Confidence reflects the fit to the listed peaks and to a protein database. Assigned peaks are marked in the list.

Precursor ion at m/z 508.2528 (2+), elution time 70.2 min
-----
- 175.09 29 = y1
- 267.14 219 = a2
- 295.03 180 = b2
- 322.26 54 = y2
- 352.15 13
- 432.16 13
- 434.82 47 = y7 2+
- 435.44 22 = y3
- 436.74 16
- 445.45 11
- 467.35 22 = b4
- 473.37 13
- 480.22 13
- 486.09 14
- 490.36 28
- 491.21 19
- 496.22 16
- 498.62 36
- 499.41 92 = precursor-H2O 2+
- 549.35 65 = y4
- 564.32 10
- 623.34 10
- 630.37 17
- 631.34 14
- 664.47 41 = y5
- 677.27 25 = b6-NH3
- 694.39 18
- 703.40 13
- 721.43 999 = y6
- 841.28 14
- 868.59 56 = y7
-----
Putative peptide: FFGDNLFR (0.99)
PTMs: none
Molecular formula: C49H66N12O12
Calculated monoisotopic mass: 1014.4923 Da
Precursor mass error: -1.2 ppm
Intensity explained: 86%
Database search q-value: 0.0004
Taxon: Bacteroides thetaiotaomicron
Order taken from the database: none

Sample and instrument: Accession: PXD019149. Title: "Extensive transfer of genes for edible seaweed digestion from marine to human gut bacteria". organism=Bacteroides thetaiotaomicron. Conditions of this sample: strain: 3731. Enzyme: trypsin. Acquired on LTQ Orbitrap Classic with CID. Fragments were measured at unit resolution, so match them within 0.5 m/z.